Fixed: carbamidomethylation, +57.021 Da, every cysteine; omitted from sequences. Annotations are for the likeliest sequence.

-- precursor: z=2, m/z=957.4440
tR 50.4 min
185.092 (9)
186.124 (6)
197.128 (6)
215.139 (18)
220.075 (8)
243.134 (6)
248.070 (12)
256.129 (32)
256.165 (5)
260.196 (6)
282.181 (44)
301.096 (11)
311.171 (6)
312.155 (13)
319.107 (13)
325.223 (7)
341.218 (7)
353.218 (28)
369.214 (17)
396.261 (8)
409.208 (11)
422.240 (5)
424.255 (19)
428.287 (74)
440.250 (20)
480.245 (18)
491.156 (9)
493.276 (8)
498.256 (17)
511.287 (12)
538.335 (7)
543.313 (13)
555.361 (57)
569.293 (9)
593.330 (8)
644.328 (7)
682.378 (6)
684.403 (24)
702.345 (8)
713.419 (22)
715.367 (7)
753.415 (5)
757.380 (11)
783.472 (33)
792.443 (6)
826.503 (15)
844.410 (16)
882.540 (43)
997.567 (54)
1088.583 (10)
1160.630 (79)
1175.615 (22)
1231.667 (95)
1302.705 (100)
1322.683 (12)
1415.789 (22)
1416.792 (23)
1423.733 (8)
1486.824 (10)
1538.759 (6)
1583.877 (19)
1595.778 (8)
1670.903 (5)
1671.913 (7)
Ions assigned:
260.196: y_2
428.287: y_4
543.313: y_5
713.419: y_7
826.503: y_8
1088.583: y_10
1175.615: y_11
1322.683: y_12
1423.733: y_13
1538.759: y_14
1595.778: y_15
248.070: b_2
319.107: b_3
491.156: b_5
301.096: b_3-H2O
220.075: a_2
282.181: internal PAI
Leading candidate: CSAGDTFSMMLGIDPAIK
Probability correct: 99%
Mods: only the fixed ones
Theoretical neutral mass: 1912.8733 Da
Species: Chaetomium thermophilum
Precursor neutral mass: 1912.873 Da
Order not shown by the fragments: C1-S2, G12-I13, P15-A16, I17-K18

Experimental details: Source organism: Thermochaetoides thermophila. Recorded for this sample: material: purified mitochondrial complex I. For digestion, trypsin was used. The instrument in this experiment was Orbitrap Fusion Lumos; ions were fragmented by HCD.